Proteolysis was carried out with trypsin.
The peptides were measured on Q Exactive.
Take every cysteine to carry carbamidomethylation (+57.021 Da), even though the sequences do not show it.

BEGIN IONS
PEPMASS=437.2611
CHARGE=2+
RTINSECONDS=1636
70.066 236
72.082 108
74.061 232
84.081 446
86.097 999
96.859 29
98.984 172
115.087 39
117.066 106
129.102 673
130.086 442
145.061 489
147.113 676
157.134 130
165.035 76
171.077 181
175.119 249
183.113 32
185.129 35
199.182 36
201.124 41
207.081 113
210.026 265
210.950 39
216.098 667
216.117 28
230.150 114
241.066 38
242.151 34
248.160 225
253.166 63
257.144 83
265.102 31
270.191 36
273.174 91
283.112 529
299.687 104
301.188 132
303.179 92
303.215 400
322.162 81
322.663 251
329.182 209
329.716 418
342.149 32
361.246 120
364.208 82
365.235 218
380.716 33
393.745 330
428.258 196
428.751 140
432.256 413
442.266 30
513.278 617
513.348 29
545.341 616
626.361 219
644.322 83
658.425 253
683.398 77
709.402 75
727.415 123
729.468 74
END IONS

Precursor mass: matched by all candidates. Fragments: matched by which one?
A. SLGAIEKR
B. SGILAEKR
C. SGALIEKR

Answer: C (SGALIEKR).

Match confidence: 0.99
Fragment matches:
86.097: L/I immonium
216.098: b(3)
545.341: y(4)
145.061: b(2)
84.081: K-NH3 immonium
329.716: y(5)^2+
432.256: y(3)
303.215: y(2)
393.745: y(7)^2+
658.425: y(5)
175.119: y(1)
365.235: y(6)^2+
329.182: b(4)
428.258: prec-H2O^2+
428.751: prec-NH3^2+
301.188: a(4)
157.134: int(AL-CO)
117.066: a(2)
273.174: y(4)^2+
729.468: y(6)
185.129: int(AL)
242.151: int(GAL)
442.266: b(5)